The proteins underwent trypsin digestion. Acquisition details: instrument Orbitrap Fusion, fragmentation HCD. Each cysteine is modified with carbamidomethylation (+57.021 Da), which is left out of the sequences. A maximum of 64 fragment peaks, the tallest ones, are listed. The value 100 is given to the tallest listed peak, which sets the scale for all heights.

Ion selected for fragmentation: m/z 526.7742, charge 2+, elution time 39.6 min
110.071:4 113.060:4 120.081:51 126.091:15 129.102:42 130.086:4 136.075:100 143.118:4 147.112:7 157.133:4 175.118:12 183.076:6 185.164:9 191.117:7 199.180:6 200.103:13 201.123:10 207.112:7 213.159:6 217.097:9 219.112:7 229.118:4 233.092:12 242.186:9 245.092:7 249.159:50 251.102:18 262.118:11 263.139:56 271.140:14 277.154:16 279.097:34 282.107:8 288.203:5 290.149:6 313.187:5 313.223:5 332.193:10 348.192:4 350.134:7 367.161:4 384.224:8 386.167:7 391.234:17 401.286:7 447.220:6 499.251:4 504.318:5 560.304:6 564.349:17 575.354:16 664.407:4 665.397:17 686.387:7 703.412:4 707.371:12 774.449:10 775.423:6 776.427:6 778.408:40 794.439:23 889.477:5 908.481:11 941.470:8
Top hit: YDAQALKPF
Confidence: 99%
Alternative assignments: -
Modifications: none
Formula: C50H73N11O14
Calculated monoisotopic mass: 1051.5338 Da
Mass error: +0.0 ppm
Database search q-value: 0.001
Specificity: one end was not made by the enzyme
Order taken from the database: P8-F9
Fragment matches:
263.139: y2
391.234: y3
504.318: y4
575.354: y5
703.412: y6
774.449: y7
889.477: y8
279.097: b2
350.134: b3
686.387: y6-NH3
251.102: a2
271.140: int AQA
313.187: int QAL
313.223: int ALK
384.224: int AQAL
386.167: int DAQA
120.081: imm(F)
136.075: imm(Y)